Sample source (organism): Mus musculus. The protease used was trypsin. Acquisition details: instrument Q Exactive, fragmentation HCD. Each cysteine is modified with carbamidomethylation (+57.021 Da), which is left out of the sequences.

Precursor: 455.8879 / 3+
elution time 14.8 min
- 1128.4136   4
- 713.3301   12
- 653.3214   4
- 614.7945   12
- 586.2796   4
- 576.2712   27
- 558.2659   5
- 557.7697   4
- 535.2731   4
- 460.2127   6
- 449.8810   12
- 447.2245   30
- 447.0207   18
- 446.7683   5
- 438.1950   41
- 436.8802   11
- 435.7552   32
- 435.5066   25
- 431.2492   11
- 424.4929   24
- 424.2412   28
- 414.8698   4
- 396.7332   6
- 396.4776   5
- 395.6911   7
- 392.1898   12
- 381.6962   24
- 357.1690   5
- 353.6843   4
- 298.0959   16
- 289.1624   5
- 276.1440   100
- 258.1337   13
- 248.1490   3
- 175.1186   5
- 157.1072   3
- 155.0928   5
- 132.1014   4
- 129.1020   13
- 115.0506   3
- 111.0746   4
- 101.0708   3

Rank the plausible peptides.
HCLK(gg)HEGTGGR
Match probability: 0.99
Other possibilities: -

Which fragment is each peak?
y1-18 = 157.1072 | y1 = 175.1186 | y3 = 289.1624 | b2 = 298.0959 | y7^2 = 357.1690 | b5^2 = 395.6911 | parent-18^3 = 449.8810 | b6^2 = 460.2127 | y6-18 = 558.2659 | y6 = 576.2712 | y10^2 = 614.7945 | b4 = 653.3214 | y7 = 713.3301

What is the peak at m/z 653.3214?
The ion b4 gives the peak at m/z 653.3214; it corresponds to the first 4 residues (HCLK), charge 1+.